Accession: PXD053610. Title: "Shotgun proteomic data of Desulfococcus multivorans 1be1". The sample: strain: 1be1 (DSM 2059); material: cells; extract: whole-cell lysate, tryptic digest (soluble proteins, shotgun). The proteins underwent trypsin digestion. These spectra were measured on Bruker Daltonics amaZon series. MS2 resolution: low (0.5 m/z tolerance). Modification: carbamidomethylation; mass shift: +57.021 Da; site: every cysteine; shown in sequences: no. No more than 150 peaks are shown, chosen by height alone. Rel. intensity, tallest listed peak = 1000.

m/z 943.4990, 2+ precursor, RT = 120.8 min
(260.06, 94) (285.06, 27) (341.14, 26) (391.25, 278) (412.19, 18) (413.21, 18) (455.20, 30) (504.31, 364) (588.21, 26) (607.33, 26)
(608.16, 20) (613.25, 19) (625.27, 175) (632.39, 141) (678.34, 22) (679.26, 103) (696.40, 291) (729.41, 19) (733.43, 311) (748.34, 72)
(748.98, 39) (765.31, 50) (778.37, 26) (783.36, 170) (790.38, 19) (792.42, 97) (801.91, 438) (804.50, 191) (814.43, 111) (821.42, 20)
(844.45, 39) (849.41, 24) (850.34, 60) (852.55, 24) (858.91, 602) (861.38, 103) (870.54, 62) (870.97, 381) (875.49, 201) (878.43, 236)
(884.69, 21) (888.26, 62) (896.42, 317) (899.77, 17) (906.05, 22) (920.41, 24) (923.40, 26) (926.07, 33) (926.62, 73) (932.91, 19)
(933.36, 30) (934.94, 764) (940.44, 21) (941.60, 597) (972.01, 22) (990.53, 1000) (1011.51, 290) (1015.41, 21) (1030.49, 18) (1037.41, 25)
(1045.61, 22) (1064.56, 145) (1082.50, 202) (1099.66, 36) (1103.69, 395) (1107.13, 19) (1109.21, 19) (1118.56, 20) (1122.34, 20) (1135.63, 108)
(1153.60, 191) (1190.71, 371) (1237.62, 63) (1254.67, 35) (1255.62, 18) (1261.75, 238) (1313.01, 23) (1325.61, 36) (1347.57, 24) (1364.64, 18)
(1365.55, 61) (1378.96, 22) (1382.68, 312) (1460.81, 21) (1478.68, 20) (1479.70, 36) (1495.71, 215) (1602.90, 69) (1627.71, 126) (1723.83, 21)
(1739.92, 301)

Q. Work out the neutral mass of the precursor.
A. 1884.983 Da = 2 × (m/z − 1.00728).

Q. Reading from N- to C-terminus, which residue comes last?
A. That is lysine (K).

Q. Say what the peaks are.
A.
260.06,y2 +IK
391.25,y3 +M
504.31,y4 +I
632.39,y5 +Q
733.43,y6 +T
804.50,y7 +A
875.49,y8 +A
990.53,y9 +D
1103.69,y10 +I
1190.71,y11 +S
1261.75,y12 +A
858.91,y16++
285.06,b3 +VAN
625.27,b6 +PQD
696.40,b7 +A
783.36,b8 +S
896.42,b9 +I
1011.51,b10 +D
1082.50,b11 +A
1153.60,b12 +A
1254.67,b13 +T
1382.68,b14 +Q
1495.71,b15 +I
1739.92,b17 +MI
792.42,y15-H2O++
849.41,y16-H2O++
607.33,b6-H2O
678.34,b7-H2O
679.26,b7-NH3
765.31,b8-H2O
878.43,b9-H2O
1064.56,b11-H2O
1135.63,b12-H2O
1237.62,b13-NH3
1364.64,b14-H2O
1365.55,b14-NH3
1478.68,b15-NH3
1255.62,b13 iso1

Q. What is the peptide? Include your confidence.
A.
* VANPQDASIDAATQIMIK, probability 99%

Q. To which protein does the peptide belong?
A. Carbon monoxide dehydrogenase (dsmv_0559, S7UPC9), residues 12 to 29.

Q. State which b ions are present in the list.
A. b3, b6, b7, b8, b9, b10, b11, b12, b13, b14, b15 and b17.

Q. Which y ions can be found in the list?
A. y2, y3, y4, y5, y6, y7, y8, y9, y10, y11, y12 and y16.